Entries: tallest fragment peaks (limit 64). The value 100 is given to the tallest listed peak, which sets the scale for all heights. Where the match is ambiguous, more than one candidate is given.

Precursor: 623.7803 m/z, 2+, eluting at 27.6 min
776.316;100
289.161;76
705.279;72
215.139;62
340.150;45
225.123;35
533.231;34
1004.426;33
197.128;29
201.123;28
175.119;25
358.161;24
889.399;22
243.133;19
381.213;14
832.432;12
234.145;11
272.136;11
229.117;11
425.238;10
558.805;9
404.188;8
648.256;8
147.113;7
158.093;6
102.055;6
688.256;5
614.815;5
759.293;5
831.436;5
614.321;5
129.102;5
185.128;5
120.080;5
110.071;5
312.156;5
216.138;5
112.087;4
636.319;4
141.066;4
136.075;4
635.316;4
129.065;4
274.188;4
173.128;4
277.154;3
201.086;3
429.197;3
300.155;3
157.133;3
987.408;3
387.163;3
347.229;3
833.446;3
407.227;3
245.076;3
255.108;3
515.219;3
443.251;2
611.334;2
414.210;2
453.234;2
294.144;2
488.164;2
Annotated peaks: [(102.055, "a1"), (112.087, "R-NH3 immonium"), (129.065, "internal AG"), (157.133, "internal IA-CO"), (158.093, "y1-NH3"), (175.119, "y1"), (185.128, "internal IA"), (201.123, "internal LD-CO"), (215.139, "a2"), (225.123, "b2-H2O"), (229.117, "internal LD"), (243.133, "b2"), (245.076, "internal DE"), (272.136, "y2-NH3"), (289.161, "y2"), (300.155, "internal DIA"), (340.150, "b3-H2O"), (358.161, "b3"), (387.163, "y3-NH3"), (404.188, "y3"), (453.234, "b4-H2O"), (515.219, "y4-H2O"), (533.231, "y4"), (648.256, "y5"), (688.256, "y6-NH3"), (705.279, "y6"), (759.293, "y7-NH3"), (776.316, "y7"), (889.399, "y8"), (987.408, "y9-NH3"), (1004.426, "y9")]
Top candidate: ELDIAGDEDNR
Confidence: almost certain
Mods: none | Theoretical neutral mass: 1245.5473 Da | Share of listed intensity explained: 78% | Bonds covered: 9 of 10 | Residues whose order the peaks leave open: E1-L2

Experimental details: Sample details: run type: standard. Fragmentation technique: HCD. Source: synthetic peptides.